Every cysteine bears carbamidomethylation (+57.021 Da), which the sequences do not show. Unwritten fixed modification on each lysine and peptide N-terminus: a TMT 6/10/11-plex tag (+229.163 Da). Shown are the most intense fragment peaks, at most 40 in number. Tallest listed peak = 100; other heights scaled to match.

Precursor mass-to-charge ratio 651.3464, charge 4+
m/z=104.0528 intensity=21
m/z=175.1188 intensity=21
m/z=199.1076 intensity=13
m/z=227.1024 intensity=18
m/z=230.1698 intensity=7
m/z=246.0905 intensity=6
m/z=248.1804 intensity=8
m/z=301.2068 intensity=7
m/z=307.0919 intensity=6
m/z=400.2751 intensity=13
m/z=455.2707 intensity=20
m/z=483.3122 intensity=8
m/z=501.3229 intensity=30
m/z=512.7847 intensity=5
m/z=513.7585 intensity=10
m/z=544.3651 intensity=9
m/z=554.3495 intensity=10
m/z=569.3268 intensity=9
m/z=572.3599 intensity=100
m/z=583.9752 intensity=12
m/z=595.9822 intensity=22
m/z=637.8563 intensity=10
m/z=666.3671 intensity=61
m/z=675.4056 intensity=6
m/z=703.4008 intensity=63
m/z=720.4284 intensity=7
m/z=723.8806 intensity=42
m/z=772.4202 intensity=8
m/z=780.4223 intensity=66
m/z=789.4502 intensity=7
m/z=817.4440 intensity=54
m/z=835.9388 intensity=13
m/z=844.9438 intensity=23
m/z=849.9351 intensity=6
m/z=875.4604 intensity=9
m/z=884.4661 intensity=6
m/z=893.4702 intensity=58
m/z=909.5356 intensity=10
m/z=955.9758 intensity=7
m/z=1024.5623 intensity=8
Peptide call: AVTAMNPELDGHIDVYKDR
ID confidence: near certain
Close rivals: none
Calculated mass: 2601.3627 Da; Mass error: -2.4 ppm; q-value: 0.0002; From protein: peptidylprolyl isomerase (CTHT_0030680, G0S447); Protein's organism: Chaetomium thermophilum; Precursor neutral mass: 2601.356 Da
Assigned peaks: {"572.36": "b4", "780.42": "y11^2", "703.40": "b5", "666.37": "y9^2", "893.47": "y13^2", "817.44": "b6", "723.88": "y10^2", "501.32": "b3", "844.94": "y12^2", "595.98": "y13^3", "104.05": "Imm-M", "175.12": "y1", "455.27": "y5^2", "227.10": "internal-PE", "400.28": "b2", "835.94": "y12-H2O^2", "199.11": "internal-PE-CO", "637.86": "y8^2", "909.54": "y5", "554.35": "b4-H2O", "569.33": "y7^2", "544.37": "a4", "1024.56": "y6", "483.31": "b3-H2O", "230.17": "cleaved tag", "301.21": "b1", "789.45": "a6", "884.47": "y13-H2O^2", "675.41": "a5", "246.09": "internal-MN", "512.78": "y6^2"}

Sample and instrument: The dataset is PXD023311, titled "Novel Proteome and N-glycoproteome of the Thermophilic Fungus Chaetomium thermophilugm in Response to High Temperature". Sample source (organism): Thermochaetoides thermophila. The sample: strain: CGMCC 3.17990; material: mycelium; medium: CCM medium; time: 3 days growth; temperature: 30, 50 and 55 °C mixed in one TMT set; fraction: 15. Cleavage enzyme: trypsin. Setup: Q Exactive Plus, HCD.